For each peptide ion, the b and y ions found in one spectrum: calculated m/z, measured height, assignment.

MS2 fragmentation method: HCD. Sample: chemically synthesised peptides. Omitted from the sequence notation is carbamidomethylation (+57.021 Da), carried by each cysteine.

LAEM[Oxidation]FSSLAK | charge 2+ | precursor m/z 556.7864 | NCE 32
147.1128	30	y1
185.1284	97	b2
218.1499	36	y2
314.1711	21	b3
326.6869	3	y6++
331.2340	13	y3
400.2046	16	y7++
418.2660	30	y4
461.2065	7	b4
464.7259	13	y8++
500.2444	18	y9++
505.2980	58	y5
608.2748	2	b5
652.3665	100	y6
782.3389	4	b7
799.4019	52	y7
928.4445	62	y8
999.4816	46	y9

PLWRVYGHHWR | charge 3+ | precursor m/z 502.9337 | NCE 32
175.1190	96	y1
211.1441	34	b2
249.6322	32	y3++
318.1617	49	y4++
346.6724	12	y5++
361.1983	53	y2
408.2318	9	b6++
428.2041	17	y6++
498.2572	100	y3
505.2720	15	b8++
553.3245	53	b4
555.7888	10	y8++
573.8014	9	b9++
635.3161	28	y4
648.8285	83	y9++
652.3929	45	b5
692.3375	64	y5
705.3705	99	y10++
815.4563	10	b6
855.4009	43	y6
872.4777	46	b7
1009.5366	18	b8

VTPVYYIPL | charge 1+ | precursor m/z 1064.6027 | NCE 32
201.1234	15	b2
229.1547	78	y2
298.1761	49	b3
342.2387	13	y3
397.2445	28	b4
560.3079	63	b5
723.3712	100	b6
836.4553	28	b7

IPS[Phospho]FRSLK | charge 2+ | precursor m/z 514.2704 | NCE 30
147.1128	21	y1
211.1441	34	b2
260.1969	4	y2
347.2289	5	y3
378.1425	5	b3
457.7284	100	y7++
503.3300	7	y4
650.3984	32	y5
768.3440	4	b6
817.3968	23	y6
881.4281	6	b7
914.4495	19	y7

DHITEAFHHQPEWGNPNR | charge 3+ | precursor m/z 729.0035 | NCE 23
175.1190	5	y1
253.0931	100	b2
366.1772	55	b3
386.2146	3	y3
467.2249	10	b4
476.2196	2	b8++
485.2305	15	y8++
500.2576	2	y4
544.7490	20	b9++
549.2598	3	y9++
557.2791	7	y5
596.2675	7	b5
608.7783	97	b10++
617.7892	25	y10++
667.3046	7	b6
686.3187	15	y11++
721.8260	13	b12++
743.3583	8	y6
759.8529	10	y12++
795.3715	17	y13++
814.3730	5	b7
814.8657	7	b13++
859.8928	12	y14++
872.4009	3	y7
900.3979	3	b15++
910.4166	98	y15++
951.4319	8	b8
966.9586	75	y16++
969.4537	60	y8
1088.4908	3	b9
1097.5123	8	y9
1216.5494	3	b10

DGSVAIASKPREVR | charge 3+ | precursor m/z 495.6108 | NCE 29
173.0557	6	b2
175.1190	3	y1
260.0877	16	b3
274.1874	10	y2
359.1561	2	b4
392.7430	1	y6++
430.1932	3	b5
436.2591	5	y7++
471.7776	26	y8++
528.3196	38	y9++
563.8382	100	y10++
613.3724	27	y11++
656.3839	1	y5
656.8884	10	y12++
685.3992	2	y13++